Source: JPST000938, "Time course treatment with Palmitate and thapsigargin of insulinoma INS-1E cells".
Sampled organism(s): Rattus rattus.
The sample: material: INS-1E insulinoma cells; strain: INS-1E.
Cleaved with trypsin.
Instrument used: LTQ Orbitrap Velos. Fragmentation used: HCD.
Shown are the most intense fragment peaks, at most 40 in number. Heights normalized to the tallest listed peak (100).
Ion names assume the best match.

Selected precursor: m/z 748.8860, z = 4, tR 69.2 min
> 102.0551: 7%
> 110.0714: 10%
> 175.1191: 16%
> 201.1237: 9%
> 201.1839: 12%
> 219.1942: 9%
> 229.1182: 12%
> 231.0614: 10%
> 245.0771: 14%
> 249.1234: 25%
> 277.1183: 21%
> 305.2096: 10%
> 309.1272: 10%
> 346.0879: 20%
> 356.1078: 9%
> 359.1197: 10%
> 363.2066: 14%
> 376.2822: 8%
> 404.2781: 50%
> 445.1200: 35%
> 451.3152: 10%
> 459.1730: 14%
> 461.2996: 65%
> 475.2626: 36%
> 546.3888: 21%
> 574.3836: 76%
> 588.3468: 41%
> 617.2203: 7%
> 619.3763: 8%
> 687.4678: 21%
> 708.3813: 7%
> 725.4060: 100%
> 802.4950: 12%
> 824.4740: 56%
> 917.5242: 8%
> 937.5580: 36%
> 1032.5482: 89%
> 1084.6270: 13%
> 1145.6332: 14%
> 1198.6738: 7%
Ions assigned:
* 175.1191 = y1 +R
* 475.2626 = y4 +SNV
* 588.3468 = y5 +L
* 725.4060 = y6 +H
* 363.2066 = y6²⁺
* 824.4740 = y7 +V
* 937.5580 = y8 +L
* 1084.6270 = y9 +F
* 1198.6738 = y10 +N
* 404.2781 = b1 +[iTRAQ8plex]-V
* 461.2996 = b2 +G
* 574.3836 = b3 +I
* 687.4678 = b4 +I
* 802.4950 = b5 +D
* 917.5242 = b6 +D
* 1032.5482 = b7 +D
* 1145.6332 = b8 +I
* 708.3813 = y6-NH3
* 376.2822 = a1
* 546.3888 = a3
* 201.1237 = internal-LS
* 229.1182 = internal-ID
* 231.0614 = internal-DD
* 245.0771 = internal-ED
* 249.1234 = internal-FE-CO
* 277.1183 = internal-FE
* 346.0879 = internal-DDD
* 359.1197 = internal-DEN
* 459.1730 = internal-IDDD
* 102.0551 = Imm-E
* 110.0714 = Imm-H
* 305.2096 = whole tag
Best hit: [iTRAQ8plex]-VGIIDDDIFEEDENFLVHLSNVR
P(correct): 99%
Competing matches: n/a
Formula: C126[13C]7H206N33[15N]O44
Calculated mass: 2991.5132 Da
Precursor mass error: +0.6 ppm
Intensity explained: 90%
Cleavages seen: 16 of 22
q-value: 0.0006
Stretches of unproven order: F9-E13, S20-V22